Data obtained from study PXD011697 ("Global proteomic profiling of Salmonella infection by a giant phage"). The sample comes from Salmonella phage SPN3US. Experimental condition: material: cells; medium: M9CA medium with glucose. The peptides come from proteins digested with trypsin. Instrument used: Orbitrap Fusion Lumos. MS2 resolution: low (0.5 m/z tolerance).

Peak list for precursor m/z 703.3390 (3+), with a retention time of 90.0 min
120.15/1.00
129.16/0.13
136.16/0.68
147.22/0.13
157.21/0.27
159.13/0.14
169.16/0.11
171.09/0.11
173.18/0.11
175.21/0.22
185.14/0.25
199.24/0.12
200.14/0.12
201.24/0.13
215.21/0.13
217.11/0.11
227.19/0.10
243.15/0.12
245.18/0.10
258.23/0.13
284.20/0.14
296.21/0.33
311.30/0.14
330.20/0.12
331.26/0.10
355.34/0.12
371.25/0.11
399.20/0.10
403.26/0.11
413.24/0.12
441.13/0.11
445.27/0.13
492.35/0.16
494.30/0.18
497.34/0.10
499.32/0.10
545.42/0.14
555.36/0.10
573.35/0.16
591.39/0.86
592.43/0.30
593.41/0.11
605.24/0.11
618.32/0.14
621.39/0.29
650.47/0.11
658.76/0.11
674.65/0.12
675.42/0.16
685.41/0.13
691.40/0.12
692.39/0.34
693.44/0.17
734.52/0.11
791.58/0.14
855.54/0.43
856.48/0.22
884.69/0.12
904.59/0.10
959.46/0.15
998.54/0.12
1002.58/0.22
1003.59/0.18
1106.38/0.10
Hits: {"ISQSVDDVDFFYTPATFR": "probable, 90%"}
Modified residues: none | Formula: C97H138N22O31 | Calculated monoisotopic mass: 2106.9898 Da | Explained intensity: 55% | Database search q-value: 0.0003 | Measured neutral mass: 2106.995 Da
Peaks accounted for: 175.21 y(1); 494.30 y(4); 591.39 y(5); 296.21 y(5) 2+; 692.39 y(6); 855.54 y(7); 1002.58 y(8); 201.24 b(2); 959.46 b(9); 157.21 y(1)-H2O; 573.35 y(5)-H2O; 675.42 y(6)-NH3; 399.20 b(4)-NH3; 497.34 b(5)-H2O; 618.32 b(11)-H2O 2+; 173.18 a(2); 120.15 imm F; 136.16 imm Y; 592.43 y(5) 13C; 693.44 y(6) 13C; 856.48 y(7) 13C; 1003.59 y(8) 13C